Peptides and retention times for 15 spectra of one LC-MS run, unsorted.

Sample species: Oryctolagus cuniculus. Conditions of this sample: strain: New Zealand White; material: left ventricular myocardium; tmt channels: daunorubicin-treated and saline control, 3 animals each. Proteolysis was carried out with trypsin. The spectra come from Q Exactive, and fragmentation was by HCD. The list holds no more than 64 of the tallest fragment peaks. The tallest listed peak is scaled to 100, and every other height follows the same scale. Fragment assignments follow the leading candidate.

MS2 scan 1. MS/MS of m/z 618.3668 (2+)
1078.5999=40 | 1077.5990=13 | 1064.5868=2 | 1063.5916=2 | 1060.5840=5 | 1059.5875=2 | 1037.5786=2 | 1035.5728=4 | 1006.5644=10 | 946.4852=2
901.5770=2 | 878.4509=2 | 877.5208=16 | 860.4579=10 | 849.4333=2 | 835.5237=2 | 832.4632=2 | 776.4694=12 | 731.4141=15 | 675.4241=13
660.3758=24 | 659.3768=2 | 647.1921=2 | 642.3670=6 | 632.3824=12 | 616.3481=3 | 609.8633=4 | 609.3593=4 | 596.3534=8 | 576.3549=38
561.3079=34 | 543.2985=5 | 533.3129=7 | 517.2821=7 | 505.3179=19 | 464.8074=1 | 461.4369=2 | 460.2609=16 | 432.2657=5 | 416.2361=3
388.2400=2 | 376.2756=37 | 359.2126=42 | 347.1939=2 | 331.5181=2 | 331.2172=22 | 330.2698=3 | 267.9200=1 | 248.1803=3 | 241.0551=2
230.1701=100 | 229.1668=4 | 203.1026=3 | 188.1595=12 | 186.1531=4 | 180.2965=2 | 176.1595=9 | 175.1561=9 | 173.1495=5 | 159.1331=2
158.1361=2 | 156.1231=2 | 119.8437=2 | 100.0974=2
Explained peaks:
y_1 +K[+229.1629]: 376.2756
y_2 +E: 505.3179
y_3 +A: 576.3549
y_4 +V: 675.4241
y_5 +T: 776.4694
y_6 +T: 877.5208
b_1 +[+229.1629]-E: 359.2126
b_2 +T: 460.2609
b_3 +T: 561.3079
b_4 +V: 660.3758
b_5 +A: 731.4141
b_6 +E: 860.4579
b_3-H2O: 543.2985
b_4-H2O: 642.3670
a_1: 331.2172
a_2: 432.2657
a_3: 533.3129
a_4: 632.3824
a_6: 832.4632
p-H2O 2+: 609.3593
internal TT: 203.1026
whole tag: 230.1701
p-H2O 2+ iso1: 609.8633
Candidate: [+229.1629]-ETTVAEK[+229.1629]
Probability correct: 99%
Retention time: 32.4 min

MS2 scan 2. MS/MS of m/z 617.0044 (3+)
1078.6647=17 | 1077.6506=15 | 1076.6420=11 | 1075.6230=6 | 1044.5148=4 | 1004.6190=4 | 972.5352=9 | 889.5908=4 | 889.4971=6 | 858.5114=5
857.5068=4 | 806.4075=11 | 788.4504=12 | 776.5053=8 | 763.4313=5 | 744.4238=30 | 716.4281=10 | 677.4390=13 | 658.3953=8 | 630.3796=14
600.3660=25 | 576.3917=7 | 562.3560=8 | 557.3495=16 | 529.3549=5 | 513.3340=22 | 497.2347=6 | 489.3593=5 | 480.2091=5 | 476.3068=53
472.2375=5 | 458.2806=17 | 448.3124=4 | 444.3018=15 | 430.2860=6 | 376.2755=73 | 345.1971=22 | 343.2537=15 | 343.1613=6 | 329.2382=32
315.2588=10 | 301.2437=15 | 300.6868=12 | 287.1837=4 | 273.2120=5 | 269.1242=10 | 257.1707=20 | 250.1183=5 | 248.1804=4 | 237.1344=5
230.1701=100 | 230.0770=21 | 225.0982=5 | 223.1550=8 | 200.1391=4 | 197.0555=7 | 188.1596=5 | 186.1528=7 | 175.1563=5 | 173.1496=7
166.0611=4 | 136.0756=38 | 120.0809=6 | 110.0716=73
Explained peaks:
y_1 +K[+229.1629]: 376.2755
y_2 +H: 513.3340
y_2 2+: 257.1707
y_3 +S: 600.3660
y_3 2+: 300.6868
y_4 +Y: 763.4313
b_1 +[+229.1629]-V: 329.2382
b_2 +F: 476.3068
b_4 +PG: 630.3796
b_5 +N: 744.4238
b_6 +L: 857.5068
b_7 +D: 972.5352
a_1: 301.2437
a_2: 448.3124
a_5: 716.4281
internal SH: 225.0982
internal DN: 230.0770
internal PGN: 269.1242
internal NLD: 343.1613
internal PGNLD: 497.2347
Imm-H: 110.0716
Imm-F: 120.0809
Imm-Y: 136.0756
whole tag: 230.1701
Candidate: [+229.1629]-VFPGNLDNYSHK[+229.1629]
Probability correct: 99%
Retention time: 59.0 min

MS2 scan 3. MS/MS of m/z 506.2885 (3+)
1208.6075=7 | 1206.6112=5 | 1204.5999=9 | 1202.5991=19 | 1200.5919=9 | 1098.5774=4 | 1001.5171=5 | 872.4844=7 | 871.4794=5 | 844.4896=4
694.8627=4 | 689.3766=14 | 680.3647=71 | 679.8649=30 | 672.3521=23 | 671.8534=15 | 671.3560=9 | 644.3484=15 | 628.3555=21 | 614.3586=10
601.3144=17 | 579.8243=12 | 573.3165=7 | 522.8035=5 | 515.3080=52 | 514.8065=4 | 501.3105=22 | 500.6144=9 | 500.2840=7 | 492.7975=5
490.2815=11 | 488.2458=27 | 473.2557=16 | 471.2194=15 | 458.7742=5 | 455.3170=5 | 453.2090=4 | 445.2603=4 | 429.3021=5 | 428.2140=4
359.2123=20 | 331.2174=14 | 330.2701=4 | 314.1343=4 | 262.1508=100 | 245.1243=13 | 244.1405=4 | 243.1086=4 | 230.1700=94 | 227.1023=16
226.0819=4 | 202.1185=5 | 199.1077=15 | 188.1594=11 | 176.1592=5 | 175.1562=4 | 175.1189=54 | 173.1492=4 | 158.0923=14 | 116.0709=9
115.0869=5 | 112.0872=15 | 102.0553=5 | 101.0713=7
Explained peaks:
y_1 +R: 175.1189
y_2 +S: 262.1508
y_4 +PE: 488.2458
y_6 2+ +AK[+229.1629]: 458.7742
y_7 2+ +Q: 522.8035
y_8 2+ +N: 579.8243
b_1 +[+229.1629]-E: 359.2123
b_2 +N: 473.2557
b_3 +Q: 601.3144
b_4 +A: 672.3521
b_5 2+ +K[+229.1629]: 515.3080
b_7 2+ +PE: 628.3555
y_1-NH3: 158.0923
y_2-H2O: 244.1405
y_2-NH3: 245.1243
y_4-NH3: 471.2194
a_1: 331.2174
a_2: 445.2603
a_3: 573.3165
p-H2O 3+: 500.2840
p-NH3 3+: 500.6144
internal PE-CO: 199.1077
internal PE: 227.1023
internal NQ: 243.1086
internal PES: 314.1343
internal AK[+229.1629]: 429.3021
internal K[+229.1629]P: 455.3170
Imm-Q: 101.0713
Imm-E: 102.0553
Imm-R-NH3: 112.0872
whole tag: 230.1700
Candidate: [+229.1629]-ENQAK[+229.1629]PESR
Probability correct: 99%
Retention time: 20.5 min

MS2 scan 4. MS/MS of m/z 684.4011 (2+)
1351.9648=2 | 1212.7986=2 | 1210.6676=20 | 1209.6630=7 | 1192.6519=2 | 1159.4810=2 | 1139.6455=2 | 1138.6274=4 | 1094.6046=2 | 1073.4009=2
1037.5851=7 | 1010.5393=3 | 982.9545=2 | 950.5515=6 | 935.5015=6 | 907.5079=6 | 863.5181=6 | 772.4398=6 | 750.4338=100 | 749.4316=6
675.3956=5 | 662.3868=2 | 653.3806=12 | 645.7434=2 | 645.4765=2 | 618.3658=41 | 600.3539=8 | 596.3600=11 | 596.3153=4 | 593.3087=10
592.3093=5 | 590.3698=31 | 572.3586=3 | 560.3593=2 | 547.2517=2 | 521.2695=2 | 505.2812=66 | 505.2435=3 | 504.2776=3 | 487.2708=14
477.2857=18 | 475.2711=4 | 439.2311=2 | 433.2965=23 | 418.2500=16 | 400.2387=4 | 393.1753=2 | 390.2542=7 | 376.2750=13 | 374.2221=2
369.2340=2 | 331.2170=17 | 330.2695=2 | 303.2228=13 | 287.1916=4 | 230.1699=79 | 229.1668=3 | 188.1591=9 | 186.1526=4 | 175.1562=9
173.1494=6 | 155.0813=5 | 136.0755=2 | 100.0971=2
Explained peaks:
y_1 +K[+229.1629]: 376.2750
y_2 +G: 433.2965
y_3 +Y: 596.3600
y_4 +G: 653.3806
y_5 +P: 750.4338
y_6 +L: 863.5181
y_7 +S: 950.5515
y_8 +S: 1037.5851
b_1 +[+229.1629]-T: 331.2170
b_2 +S: 418.2500
b_3 +S: 505.2812
b_4 +L: 618.3658
b_6 +PG: 772.4398
b_7 +Y: 935.5015
b_2-H2O: 400.2387
b_3-H2O: 487.2708
b_4-H2O: 600.3539
a_1: 303.2228
a_2: 390.2542
a_3: 477.2857
a_4: 590.3698
a_7: 907.5079
p-H2O 2+: 675.3956
internal PG: 155.0813
Imm-Y: 136.0755
whole tag: 230.1699
Candidate: [+229.1629]-TSSLPGYGK[+229.1629]
Probability correct: 99%
Retention time: 46.1 min

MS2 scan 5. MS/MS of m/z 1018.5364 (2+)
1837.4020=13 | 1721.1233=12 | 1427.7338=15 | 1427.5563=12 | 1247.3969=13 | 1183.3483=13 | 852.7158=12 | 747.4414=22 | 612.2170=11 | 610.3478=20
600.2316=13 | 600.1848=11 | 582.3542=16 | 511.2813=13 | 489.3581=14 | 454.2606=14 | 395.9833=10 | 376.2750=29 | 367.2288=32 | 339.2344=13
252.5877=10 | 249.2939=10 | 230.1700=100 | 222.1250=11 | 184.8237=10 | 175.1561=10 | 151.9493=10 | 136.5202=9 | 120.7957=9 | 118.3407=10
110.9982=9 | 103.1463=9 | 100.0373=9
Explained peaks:
y_1 +K[+229.1629]: 376.2750
y_2 +L: 489.3581
y_4 +EE: 747.4414
b_1 +[+229.1629]-H: 367.2288
b_2 +S: 454.2606
b_3 +G: 511.2813
b_4 +V: 610.3478
a_1: 339.2344
a_4: 582.3542
whole tag: 230.1700
Candidate: [+229.1629]-HSGVYGASVSDEELK[+229.1629]
Probability correct: 99%
Retention time: 46.4 min

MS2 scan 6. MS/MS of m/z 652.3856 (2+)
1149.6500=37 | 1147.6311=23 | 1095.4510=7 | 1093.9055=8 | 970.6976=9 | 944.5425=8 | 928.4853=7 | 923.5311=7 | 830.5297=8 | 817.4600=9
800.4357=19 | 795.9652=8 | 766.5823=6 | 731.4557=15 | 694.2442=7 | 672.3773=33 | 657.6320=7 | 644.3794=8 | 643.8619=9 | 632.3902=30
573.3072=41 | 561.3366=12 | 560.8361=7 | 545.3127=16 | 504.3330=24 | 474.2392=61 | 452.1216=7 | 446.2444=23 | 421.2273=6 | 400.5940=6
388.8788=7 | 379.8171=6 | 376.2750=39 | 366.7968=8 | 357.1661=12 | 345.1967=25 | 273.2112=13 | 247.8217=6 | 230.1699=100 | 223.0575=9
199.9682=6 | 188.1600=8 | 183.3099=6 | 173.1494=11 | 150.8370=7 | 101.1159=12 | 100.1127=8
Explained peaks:
y_1 +K[+229.1629]: 376.2750
y_2 +Q: 504.3330
y_3 +Q: 632.3902
y_4 +V: 731.4557
y_5 +V: 830.5297
b_1 +[+229.1629]-D: 345.1967
b_2 +E: 474.2392
b_3 +V: 573.3072
b_4 +V: 672.3773
b_5 +Q: 800.4357
b_6 +Q: 928.4853
a_2: 446.2444
a_3: 545.3127
a_4: 644.3794
whole tag: 230.1699
Candidate: [+229.1629]-DEVVQQK[+229.1629]
Probability correct: 99%
Retention time: 34.6 min

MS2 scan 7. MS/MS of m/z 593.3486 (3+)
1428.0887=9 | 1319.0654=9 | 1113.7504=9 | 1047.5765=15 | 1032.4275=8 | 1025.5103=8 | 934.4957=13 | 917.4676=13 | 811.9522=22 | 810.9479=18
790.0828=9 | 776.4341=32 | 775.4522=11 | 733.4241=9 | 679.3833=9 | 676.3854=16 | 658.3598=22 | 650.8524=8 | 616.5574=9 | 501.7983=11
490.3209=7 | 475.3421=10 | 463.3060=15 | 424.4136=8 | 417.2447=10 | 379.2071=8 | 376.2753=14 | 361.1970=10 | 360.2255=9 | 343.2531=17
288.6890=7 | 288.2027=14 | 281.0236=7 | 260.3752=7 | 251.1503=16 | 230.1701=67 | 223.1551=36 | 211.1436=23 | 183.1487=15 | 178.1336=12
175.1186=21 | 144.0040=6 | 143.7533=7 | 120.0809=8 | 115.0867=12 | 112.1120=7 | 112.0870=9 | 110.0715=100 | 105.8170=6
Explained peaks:
y_1 +K[+229.1629]: 376.2753
y_2 +S: 463.3060
y_4 +TD: 679.3833
y_5 +P: 776.4341
b_1 +[+229.1629]-L: 343.2531
b_2 +F: 490.3209
b_4 +GE: 676.3854
b_5 +V: 775.4522
b_7 2+ +AR: 501.7983
b_10 2+ +PTD: 658.3598
Imm-R-NH3: 112.0870
Imm-F: 120.0809
whole tag: 230.1701
Candidate: [+229.1629]-LFGEVARPTDSK[+229.1629]
Probability correct: 99%
Retention time: 56.0 min

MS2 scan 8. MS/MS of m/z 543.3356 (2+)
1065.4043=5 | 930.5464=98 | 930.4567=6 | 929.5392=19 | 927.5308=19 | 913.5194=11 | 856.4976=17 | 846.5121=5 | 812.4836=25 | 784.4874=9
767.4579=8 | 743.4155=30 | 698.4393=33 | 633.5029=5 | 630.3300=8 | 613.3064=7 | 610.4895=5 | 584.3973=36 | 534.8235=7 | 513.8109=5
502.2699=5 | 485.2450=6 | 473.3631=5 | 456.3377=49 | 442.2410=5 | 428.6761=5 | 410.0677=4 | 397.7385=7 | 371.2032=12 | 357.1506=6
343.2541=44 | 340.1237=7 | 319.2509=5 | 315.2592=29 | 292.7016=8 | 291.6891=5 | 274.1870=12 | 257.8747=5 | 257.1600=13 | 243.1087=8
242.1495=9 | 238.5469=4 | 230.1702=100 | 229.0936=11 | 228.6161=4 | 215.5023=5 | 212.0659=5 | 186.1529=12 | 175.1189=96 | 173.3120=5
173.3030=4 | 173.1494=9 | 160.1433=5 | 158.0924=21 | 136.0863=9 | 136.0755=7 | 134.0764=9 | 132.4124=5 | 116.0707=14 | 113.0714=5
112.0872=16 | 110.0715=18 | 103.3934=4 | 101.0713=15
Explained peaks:
y_1 +R: 175.1189
y_2 +V: 274.1870
y_4 +NN: 502.2699
y_5 +Q: 630.3300
y_6 +L: 743.4155
b_1 +[+229.1629]-L: 343.2541
b_2 +L: 456.3377
b_3 +Q: 584.3973
b_4 +N: 698.4393
b_5 +N: 812.4836
y_1-NH3: 158.0924
y_2-NH3: 257.1600
y_3-NH3: 371.2032
y_4-NH3: 485.2450
y_5-NH3: 613.3064
a_1: 315.2592
a_5: 784.4874
p-NH3 2+: 534.8235
internal NN: 229.0936
internal LQ: 242.1495
internal QN: 243.1087
internal QNN: 357.1506
Imm-Q: 101.0713
Imm-R-NH3: 112.0872
whole tag: 230.1702
Candidate: [+229.1629]-LLQNNVR
Probability correct: 98%
Retention time: 40.4 min

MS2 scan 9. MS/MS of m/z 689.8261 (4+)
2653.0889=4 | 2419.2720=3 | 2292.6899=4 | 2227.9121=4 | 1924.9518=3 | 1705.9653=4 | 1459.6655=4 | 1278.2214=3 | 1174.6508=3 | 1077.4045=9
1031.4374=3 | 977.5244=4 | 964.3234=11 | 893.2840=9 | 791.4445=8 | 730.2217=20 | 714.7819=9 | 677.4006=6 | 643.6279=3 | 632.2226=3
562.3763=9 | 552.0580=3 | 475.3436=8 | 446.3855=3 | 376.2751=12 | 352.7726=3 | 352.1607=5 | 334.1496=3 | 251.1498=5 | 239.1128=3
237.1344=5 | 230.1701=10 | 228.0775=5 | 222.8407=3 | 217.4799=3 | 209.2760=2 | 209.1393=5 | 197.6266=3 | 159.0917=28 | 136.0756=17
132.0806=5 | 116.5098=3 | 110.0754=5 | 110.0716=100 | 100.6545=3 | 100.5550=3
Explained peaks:
y_1 +K[+229.1629]: 376.2751
y_2 +V: 475.3436
y_3 +S: 562.3763
y_4 +D: 677.4006
y_5 +N: 791.4445
y_6 +W: 977.5244
b_4: 730.2217
b_5 +Y: 893.2840
b_6 +A: 964.3234
b_7 +L: 1077.4045
b_10 2+ +HVD: 714.7819
b_15-H2O 2+: 1031.4374
internal HV-CO: 209.1393
internal HV: 237.1344
internal TH: 239.1128
internal LH: 251.1498
internal HVD: 352.1607
Imm-H: 110.0716
Imm-Y: 136.0756
Imm-W: 159.0917
whole tag: 230.1701
Candidate: [+229.1629]-SC[+45.9877]C[+45.9877]DYALHVDITHWNDSVK[+229.1629]
Probability correct: 99%
Retention time: 81.6 min

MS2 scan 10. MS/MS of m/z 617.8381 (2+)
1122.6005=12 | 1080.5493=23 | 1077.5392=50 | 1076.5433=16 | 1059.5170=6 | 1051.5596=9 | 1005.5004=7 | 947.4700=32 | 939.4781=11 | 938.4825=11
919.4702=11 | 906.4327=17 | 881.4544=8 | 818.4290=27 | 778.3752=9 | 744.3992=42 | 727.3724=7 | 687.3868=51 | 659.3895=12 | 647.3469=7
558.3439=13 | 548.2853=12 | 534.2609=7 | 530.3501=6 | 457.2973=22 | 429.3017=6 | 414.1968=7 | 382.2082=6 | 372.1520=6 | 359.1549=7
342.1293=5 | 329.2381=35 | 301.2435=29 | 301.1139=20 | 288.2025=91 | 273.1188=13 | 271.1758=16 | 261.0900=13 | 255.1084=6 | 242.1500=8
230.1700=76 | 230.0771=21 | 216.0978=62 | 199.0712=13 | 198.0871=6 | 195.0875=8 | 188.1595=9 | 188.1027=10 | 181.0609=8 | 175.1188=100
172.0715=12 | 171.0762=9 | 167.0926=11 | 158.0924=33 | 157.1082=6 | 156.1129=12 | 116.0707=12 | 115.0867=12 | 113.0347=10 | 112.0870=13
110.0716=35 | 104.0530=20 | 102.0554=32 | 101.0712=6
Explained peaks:
y_1 +R: 175.1188
y_2 +L: 288.2025
y_4 +ME: 548.2853
y_6 +TE: 778.3752
y_7 +Q: 906.4327
b_1 +[+229.1629]-V: 329.2381
b_2 +Q: 457.2973
b_3 +T: 558.3439
b_4 +E: 687.3868
b_5 +M: 818.4290
b_6 +E: 947.4700
y_1-H2O: 157.1082
y_1-NH3: 158.0924
y_2-NH3: 271.1758
a_1: 301.2435
a_2: 429.3017
a_3: 530.3501
a_4: 659.3895
a_6: 919.4702
internal EM: 261.0900
internal QTE: 359.1549
Imm-Q: 101.0712
Imm-E: 102.0554
Imm-M: 104.0530
Imm-R-NH3: 112.0870
whole tag: 230.1700
Candidate: [+229.1629]-VQTEMELR
Probability correct: 99%
Retention time: 45.4 min

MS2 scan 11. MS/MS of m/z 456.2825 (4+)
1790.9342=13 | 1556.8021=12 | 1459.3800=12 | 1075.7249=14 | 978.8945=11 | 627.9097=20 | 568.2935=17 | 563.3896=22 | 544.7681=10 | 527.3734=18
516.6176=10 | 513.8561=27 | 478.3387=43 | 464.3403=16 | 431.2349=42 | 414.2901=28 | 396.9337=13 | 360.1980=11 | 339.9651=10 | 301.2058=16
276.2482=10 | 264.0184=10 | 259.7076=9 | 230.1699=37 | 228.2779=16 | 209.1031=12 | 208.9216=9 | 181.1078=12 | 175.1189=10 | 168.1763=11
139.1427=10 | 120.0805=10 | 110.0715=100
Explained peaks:
y_1 +R: 175.1189
y_3 +AN: 360.1980
y_4 +A: 431.2349
y_5 +H: 568.2935
b_1 +[+229.1629]-A: 301.2058
b_2 +I: 414.2901
b_3 +I: 527.3734
b_5 2+ +AK[+229.1629]: 478.3387
b_6 2+ +A: 513.8561
b_7 2+ +V: 563.3896
b_8 2+ +E: 627.9097
internal HA-CO: 181.1078
internal HA: 209.1031
Imm-H: 110.0715
whole tag: 230.1699
Candidate: [+229.1629]-AIIAK[+229.1629]AVEHAANR
Probability correct: 99%
Retention time: 54.9 min

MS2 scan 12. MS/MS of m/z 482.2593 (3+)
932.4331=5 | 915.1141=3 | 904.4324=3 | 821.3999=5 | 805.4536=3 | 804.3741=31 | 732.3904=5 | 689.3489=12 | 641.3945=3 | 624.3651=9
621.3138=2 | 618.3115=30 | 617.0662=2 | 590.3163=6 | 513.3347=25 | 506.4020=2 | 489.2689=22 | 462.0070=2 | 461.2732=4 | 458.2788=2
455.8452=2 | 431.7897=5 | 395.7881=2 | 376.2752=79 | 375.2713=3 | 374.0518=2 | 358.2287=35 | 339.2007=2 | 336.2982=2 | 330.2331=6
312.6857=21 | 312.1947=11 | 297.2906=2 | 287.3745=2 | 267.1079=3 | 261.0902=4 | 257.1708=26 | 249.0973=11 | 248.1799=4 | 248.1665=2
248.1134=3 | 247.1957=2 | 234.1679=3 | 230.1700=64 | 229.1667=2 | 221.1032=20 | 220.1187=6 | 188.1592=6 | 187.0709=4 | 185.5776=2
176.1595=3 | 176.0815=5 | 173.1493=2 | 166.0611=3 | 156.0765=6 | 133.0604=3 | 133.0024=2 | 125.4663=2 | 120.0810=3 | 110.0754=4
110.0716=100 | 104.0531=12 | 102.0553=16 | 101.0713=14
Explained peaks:
y_1 +K[+229.1629]: 376.2752
y_2 +H: 513.3347
y_2 2+: 257.1708
y_3 +Q: 641.3945
b_1 +[+229.1629]-Q: 358.2287
b_2 +M: 489.2689
b_3 +E: 618.3115
b_4 +A: 689.3489
b_5 +D: 804.3741
b_6 +Q: 932.4331
y_3-NH3: 624.3651
y_3-NH3 2+: 312.6857
a_1: 330.2331
a_2: 461.2732
a_3: 590.3163
internal AD: 187.0709
internal ME: 261.0902
Imm-Q: 101.0713
Imm-E: 102.0553
Imm-M: 104.0531
Imm-H: 110.0716
whole tag: 230.1700
Candidate: [+229.1629]-QMEADQHK[+229.1629]
Probability correct: 99%
Retention time: 24.9 min

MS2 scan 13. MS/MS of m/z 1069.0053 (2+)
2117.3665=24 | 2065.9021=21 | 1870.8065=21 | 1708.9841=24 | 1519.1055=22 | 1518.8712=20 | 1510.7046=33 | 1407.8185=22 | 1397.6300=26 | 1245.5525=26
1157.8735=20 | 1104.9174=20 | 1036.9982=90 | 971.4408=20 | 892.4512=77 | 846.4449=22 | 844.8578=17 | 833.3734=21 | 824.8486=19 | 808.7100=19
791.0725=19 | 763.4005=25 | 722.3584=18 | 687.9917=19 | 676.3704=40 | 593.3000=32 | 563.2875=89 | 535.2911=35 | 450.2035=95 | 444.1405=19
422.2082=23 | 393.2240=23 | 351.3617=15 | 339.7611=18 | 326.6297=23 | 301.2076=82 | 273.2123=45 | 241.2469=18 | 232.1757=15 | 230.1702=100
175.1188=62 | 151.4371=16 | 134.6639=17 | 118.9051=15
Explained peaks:
y_1 +R: 175.1188
y_3 +FA: 393.2240
y_5 +AE: 593.3000
y_8 +LGE: 892.4512
b_1 +[+229.1629]-A: 301.2076
b_2 +C[+45.9877]: 450.2035
b_3 +L: 563.2875
b_4 +I: 676.3704
b_5 +S: 763.4005
b_9: 1245.5525
y_13-CH4SO: 1397.6300
b_6-CH4SO: 846.4449
a_1: 273.2123
a_2: 422.2082
a_3: 535.2911
p-CH4SO 2+: 1036.9982
whole tag: 230.1702
Candidate: [+229.1629]-AC[+45.9877]LISM[+15.9949]GYDLGEAEFAR
Probability correct: 99%
Retention time: 80.0 min

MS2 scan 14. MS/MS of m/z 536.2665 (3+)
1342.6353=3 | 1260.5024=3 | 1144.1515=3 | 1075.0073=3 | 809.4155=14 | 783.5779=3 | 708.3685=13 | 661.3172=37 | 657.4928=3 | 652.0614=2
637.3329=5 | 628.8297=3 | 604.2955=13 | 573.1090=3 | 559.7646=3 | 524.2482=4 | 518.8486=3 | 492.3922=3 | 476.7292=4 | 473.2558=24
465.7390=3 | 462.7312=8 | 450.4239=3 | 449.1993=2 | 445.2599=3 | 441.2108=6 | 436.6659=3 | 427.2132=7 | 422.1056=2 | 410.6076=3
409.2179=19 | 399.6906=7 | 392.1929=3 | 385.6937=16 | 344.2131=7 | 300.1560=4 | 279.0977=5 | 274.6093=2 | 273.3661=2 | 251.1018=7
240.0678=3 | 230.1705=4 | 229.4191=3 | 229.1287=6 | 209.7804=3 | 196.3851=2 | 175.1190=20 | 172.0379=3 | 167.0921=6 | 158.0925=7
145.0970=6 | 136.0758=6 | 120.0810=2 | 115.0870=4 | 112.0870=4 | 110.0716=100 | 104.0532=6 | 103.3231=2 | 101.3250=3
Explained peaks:
y_1 +R: 175.1190
y_3 +YA: 409.2179
y_4 +D: 524.2482
y_5 +L: 637.3329
y_6 +A: 708.3685
y_7 +T: 809.4155
b_1 +[+229.1629]-N: 344.2131
b_2 +E: 473.2558
b_3 +M: 604.2955
b_4 +G: 661.3172
b_5 2+ +H: 399.6906
y_1-NH3: 158.0925
y_2-NH3: 229.1287
y_3-NH3: 392.1929
b_6-H2O 2+: 441.2108
b_7-H2O 2+: 476.7292
a_2: 445.2599
internal DY-CO: 251.1018
internal DY: 279.0977
internal ALD: 300.1560
Imm-M: 104.0532
Imm-H: 110.0716
Imm-R-NH3: 112.0870
Imm-Y: 136.0758
whole tag: 230.1705
Candidate: [+229.1629]-NEMGHTALDYAR
Probability correct: 99%
Retention time: 39.5 min

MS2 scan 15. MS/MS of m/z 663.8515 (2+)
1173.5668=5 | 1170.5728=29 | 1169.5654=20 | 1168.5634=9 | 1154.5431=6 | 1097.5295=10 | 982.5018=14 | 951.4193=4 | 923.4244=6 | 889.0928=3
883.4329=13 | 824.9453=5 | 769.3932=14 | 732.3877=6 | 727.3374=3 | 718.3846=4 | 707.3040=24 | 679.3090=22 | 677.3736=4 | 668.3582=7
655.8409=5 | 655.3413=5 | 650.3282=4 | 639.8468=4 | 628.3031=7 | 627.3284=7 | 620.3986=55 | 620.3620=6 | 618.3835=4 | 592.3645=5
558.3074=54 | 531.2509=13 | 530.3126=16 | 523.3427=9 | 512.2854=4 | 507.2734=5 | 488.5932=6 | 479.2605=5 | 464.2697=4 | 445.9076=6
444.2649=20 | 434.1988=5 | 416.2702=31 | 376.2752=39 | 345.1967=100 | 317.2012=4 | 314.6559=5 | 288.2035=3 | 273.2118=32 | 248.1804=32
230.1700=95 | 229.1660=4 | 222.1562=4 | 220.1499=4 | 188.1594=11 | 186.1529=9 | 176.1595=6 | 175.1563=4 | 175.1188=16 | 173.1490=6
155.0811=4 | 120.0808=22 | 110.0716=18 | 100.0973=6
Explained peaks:
y_1 +K[+229.1629]: 376.2752
y_2 +F: 523.3427
y_3 +P: 620.3986
y_4 +C[+45.9877]: 769.3932
y_5 +N: 883.4329
y_6 +V: 982.5018
b_1 +[+229.1629]-D: 345.1967
b_2 +V: 444.2649
b_3 +N: 558.3074
b_4 +C[+45.9877]: 707.3040
b_6 +PF: 951.4193
a_1: 317.2012
a_2: 416.2702
a_3: 530.3126
a_4: 679.3090
a_6: 923.4244
p-NH3 2+: 655.3413
Imm-F: 120.0808
whole tag: 230.1700
p-NH3 2+ iso1: 655.8409
Candidate: [+229.1629]-DVNC[+45.9877]PFK[+229.1629]
Probability correct: 99%
Retention time: 66.5 min